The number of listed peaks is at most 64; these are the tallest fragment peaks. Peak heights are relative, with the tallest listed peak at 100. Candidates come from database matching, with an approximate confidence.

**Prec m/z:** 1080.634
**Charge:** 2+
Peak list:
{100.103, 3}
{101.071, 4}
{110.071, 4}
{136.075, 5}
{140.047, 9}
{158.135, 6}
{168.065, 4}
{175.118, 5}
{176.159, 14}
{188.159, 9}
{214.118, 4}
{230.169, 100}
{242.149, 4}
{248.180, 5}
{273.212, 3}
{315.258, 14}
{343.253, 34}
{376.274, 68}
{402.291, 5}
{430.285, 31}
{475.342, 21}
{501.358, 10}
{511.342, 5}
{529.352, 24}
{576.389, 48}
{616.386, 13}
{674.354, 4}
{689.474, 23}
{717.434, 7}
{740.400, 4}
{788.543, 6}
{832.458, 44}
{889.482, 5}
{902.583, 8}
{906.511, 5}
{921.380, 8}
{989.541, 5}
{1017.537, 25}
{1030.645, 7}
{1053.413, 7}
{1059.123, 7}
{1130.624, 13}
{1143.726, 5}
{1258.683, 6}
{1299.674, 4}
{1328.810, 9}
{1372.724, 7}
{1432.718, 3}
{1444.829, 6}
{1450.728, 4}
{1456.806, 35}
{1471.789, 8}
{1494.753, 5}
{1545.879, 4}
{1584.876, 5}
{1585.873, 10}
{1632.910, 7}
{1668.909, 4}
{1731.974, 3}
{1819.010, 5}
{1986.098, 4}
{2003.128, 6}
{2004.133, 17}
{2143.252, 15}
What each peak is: 101.071 -> immonium Q, 214.118 -> int(NV), 230.169 -> tag ion, 242.149 -> int(QL), 315.258 -> a1, 343.253 -> b1, 376.274 -> y1, 402.291 -> a2, 430.285 -> b2, 475.342 -> y2, 501.358 -> a3, 511.342 -> b3-H2O, 529.352 -> b3, 576.389 -> y3, 616.386 -> b4, 689.474 -> y4, 717.434 -> b5, 788.543 -> y5, 832.458 -> b6, 889.482 -> b7, 902.583 -> y6, 989.541 -> a8, 1017.537 -> b8, 1030.645 -> y7, 1130.624 -> b9, 1143.726 -> y8, 1258.683 -> b10, 1328.810 -> y10, 1372.724 -> b11, 1471.789 -> b12, 1584.876 -> b13, 1668.909 -> b14-NH3
Best candidate: [+229.1629]-LSVSTDGQLQNVITVK[+229.1629] (firm, 99%)
Explained intensity: 71%
Bonds covered: 15 of 15
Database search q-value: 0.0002
Source protein: Dihydrolipoamide acetyltransferase component of pyruvate dehydrogenase complex (NEMVEDRAFT_v1g190464, A7SJI4)
Position in protein: 349-364
Organism: Nematostella vectensis
Measured neutral mass: 2159.253 Da
Residues whose order the peaks leave open: none

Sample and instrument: The sample comes from Nematostella vectensis. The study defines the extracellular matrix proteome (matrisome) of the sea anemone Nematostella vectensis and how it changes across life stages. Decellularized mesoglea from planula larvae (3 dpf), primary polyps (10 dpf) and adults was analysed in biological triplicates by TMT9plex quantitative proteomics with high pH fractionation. Experimental condition: material: decellularized mesoglea (extracellular matrix). The digesting enzyme was trypsin. Mass spectrometer used: Q Exactive.